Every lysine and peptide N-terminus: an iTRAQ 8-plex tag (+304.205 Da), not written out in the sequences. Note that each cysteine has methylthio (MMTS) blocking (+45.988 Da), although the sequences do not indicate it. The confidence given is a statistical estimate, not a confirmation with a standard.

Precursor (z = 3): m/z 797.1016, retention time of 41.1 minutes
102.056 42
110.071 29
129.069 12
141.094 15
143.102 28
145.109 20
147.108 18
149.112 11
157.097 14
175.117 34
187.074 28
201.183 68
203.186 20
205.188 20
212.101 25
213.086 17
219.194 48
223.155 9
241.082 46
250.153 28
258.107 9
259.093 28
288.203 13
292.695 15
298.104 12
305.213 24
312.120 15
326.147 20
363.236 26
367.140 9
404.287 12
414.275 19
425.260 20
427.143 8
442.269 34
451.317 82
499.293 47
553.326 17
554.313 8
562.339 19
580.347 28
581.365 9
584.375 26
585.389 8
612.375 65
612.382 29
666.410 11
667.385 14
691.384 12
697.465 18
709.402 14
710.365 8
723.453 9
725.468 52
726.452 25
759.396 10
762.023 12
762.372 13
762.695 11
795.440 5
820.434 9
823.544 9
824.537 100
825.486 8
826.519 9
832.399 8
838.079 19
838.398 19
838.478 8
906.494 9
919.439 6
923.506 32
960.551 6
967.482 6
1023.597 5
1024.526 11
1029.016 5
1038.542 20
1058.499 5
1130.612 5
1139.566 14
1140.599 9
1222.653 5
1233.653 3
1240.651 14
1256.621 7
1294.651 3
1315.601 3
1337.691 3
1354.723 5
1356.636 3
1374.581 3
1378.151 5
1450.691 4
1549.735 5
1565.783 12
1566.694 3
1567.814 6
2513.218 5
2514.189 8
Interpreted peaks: 175.117 y1 +R; 288.203 y2 +I; 425.260 y3 +H; 553.326 y4 +Q; 666.410 y5 +L; 795.440 y6 +E; 923.506 y7 +Q; 1038.542 y8 +D; 1139.566 y9 +T; 1240.651 y10 +T; 1565.783 y13 +PNN; 442.269 b1 +H; 499.293 b2 +G; 250.153 b2²⁺; 612.375 b3 +L; 725.468 b4 +L; 363.236 b4²⁺; 824.537 b5 +V; 906.494 y7-NH3; 1450.691 y12-H2O; 667.385 b10-H2O²⁺; 414.275 a1; 584.375 a3; 697.465 a4; 326.147 PNN internal; 102.056 imm. E; 110.071 imm. H; 305.213 tag ion
Likeliest peptide: HGLLVPNNTTDQELQHIR
Confidence: 0.99
Error: +0.5 ppm | Intensity explained: 42% | Cleavages seen: 15 of 17 | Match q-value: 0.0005 | Source protein: Eukaryotic translation initiation factor 6 (EIF6, P56537) | Organism: Homo sapiens

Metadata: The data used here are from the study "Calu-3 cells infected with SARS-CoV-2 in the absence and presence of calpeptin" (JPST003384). Sample source (organism): Homo sapiens. enzyme=trypsin. Which instrument? TripleTOF 5600.